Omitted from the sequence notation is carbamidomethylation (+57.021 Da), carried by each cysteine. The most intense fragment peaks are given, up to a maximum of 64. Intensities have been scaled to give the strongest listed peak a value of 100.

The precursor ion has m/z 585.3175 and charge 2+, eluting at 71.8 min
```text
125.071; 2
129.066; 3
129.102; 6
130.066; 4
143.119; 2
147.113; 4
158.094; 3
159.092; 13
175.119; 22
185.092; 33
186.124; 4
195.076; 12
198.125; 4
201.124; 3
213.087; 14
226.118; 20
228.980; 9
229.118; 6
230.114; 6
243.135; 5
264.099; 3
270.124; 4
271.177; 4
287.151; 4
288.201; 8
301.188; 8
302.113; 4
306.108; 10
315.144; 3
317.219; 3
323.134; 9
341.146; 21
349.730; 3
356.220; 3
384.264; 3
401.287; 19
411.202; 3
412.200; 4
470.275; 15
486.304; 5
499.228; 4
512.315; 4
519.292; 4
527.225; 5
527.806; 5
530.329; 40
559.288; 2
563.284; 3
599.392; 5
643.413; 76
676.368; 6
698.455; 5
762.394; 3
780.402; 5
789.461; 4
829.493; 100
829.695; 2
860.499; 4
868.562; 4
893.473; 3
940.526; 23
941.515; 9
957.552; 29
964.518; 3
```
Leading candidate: DPQWIELIR
Chance of being right: 0.99
Modified residues: none
Molecular formula: C54H84N14O15
Theoretical neutral mass: 1168.6241 Da
Precursor mass error: -3.1 ppm
Explained intensity: 77%
Observed mass: 1168.620 Da
Residues the ladder does not order: none
Peak identities:
158.094 y1-NH3
159.092 immonium W
175.119 y1
185.092 a2
195.076 b2-H2O
198.125 int(PQ-CO)
213.087 b2
226.118 int(PQ)
243.135 int(IE)
271.177 y2-NH3
287.151 int(QW-CO)
288.201 y2
315.144 int(QW)
323.134 b3-H2O
341.146 b3
356.220 int(IEL)
384.264 y3-NH3
401.287 y3
412.200 int(PQW)
470.275 y7-H2O^2+
499.228 a4
512.315 y4-H2O
519.292 y8-NH3^2+
527.225 b4
527.806 y8^2+
530.329 y4
643.413 y5
829.493 y6
940.526 y7-NH3
957.552 y7
Probable second peptide in the scan: LDWEVELGIVIGKPGK, 3+, precursor 585.00. Ions: y1 147.113, b2 229.118, y3 301.188, y5 486.304, y6 599.392, y7 698.455, y9 868.562

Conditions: Protease used: trypsin. Measured on Orbitrap Exploris 480 (HCD).